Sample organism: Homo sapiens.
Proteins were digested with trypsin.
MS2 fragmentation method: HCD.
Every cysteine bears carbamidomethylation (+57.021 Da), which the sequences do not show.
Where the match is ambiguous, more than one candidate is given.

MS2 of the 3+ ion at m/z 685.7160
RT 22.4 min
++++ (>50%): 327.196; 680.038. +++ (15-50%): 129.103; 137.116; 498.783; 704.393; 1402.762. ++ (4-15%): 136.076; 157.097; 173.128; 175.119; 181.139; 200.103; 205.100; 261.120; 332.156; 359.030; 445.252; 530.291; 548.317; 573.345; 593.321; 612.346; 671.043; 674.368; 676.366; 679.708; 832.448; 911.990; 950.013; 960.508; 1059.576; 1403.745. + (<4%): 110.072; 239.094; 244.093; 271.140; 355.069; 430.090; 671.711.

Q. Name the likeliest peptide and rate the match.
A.
#1 RRKPDTIEVQQMKAQAR - very strong, 99%

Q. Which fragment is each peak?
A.
175.119  y1
445.252  y4
573.345  y5
704.393  y6
832.448  y7
960.508  y8
1059.576  y9
530.291  y9 2+
1402.762  y12
950.013  y16 2+
327.196  b5 2+
498.783  b8 2+
548.317  b9 2+
612.346  b10 2+
679.708  precursor-H2O 3+
680.038  precursor-NH3 3+
200.103  internal AQ
271.140  internal AQA

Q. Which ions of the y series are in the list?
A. y1, y4, y5, y6, y7, y8, y9, y12 and y16.